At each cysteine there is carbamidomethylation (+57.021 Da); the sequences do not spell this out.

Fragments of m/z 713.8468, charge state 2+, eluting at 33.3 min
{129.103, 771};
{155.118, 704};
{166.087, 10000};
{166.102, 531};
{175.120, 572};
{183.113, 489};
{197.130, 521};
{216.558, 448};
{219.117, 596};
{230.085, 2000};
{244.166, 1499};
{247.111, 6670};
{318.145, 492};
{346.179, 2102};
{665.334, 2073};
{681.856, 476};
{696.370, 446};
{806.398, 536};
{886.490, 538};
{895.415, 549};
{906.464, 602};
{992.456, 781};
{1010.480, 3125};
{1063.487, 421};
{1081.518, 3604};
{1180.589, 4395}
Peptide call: VM(+15.99)VAGFTDTSGTPK
Certainty: highly likely, 90%
Close rivals: none
Modified residues: oxidation on M2
Formula: C61H99N15O22S
Share of listed intensity explained: 53%
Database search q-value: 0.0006
Observed mass: 1425.679 Da
Marked peaks:
244.17: y2
806.40: y8
1010.48: y10
1081.52: y11
1180.59: y12
247.11: b2
346.18: b3
129.10: y1-H2O
183.11: b2-CH4SO
219.12: a2

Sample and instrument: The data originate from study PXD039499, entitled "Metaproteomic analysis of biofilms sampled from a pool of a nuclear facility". Protein digestion was performed with trypsin. The instrument in this experiment was Q Exactive HF.